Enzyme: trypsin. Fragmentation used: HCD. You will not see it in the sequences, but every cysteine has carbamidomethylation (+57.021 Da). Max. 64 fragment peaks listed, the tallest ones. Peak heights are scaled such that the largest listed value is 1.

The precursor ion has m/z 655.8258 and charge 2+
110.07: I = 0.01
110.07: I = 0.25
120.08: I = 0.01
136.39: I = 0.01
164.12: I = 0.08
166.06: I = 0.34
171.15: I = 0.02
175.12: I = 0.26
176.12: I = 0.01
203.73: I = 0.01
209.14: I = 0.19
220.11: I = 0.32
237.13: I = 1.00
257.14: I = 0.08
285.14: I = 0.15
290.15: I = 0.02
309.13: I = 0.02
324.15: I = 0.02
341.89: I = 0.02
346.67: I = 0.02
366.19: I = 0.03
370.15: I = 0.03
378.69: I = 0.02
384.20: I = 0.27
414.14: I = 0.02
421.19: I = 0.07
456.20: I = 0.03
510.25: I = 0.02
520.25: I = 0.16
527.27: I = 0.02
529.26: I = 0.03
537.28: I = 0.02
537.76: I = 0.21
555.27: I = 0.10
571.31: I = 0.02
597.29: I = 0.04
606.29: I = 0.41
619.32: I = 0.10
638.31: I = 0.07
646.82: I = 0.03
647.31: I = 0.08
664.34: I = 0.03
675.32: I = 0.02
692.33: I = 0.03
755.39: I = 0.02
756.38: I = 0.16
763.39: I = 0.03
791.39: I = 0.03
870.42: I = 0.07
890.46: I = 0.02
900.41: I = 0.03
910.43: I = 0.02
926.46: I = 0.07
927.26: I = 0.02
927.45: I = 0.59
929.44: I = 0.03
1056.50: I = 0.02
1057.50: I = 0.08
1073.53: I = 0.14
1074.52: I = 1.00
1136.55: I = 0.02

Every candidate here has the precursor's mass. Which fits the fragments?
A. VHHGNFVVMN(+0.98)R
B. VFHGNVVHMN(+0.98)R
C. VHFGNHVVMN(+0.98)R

Best fit: C
b and y ions with a match: 14 for A, 12 for B and 19 for C.

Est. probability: 99%
Fragment ions: 110.07 imm H; 120.08 imm F; 175.12 y1; 209.14 a2; 237.13 b2; 257.14 internal-HF-CO; 285.14 internal-HF; 290.15 y2; 309.13 internal-GNH; 346.67 b6^2; 366.19 b3-H2O; 378.69 y6^2; 384.20 b3; 421.19 y3; 456.20 internal-HFGN; 520.25 y4; 527.27 a5; 537.76 y9^2; 555.27 b5; 606.29 y10^2; 619.32 y5; 646.82 parent-H2O^2; 647.31 parent-NH3^2; 664.34 a6; 692.33 b6; 756.38 y6; 791.39 b7; 870.42 y7; 890.46 b8; 910.43 y8-NH3; 927.45 y8; 1057.50 y9-NH3; 1074.52 y9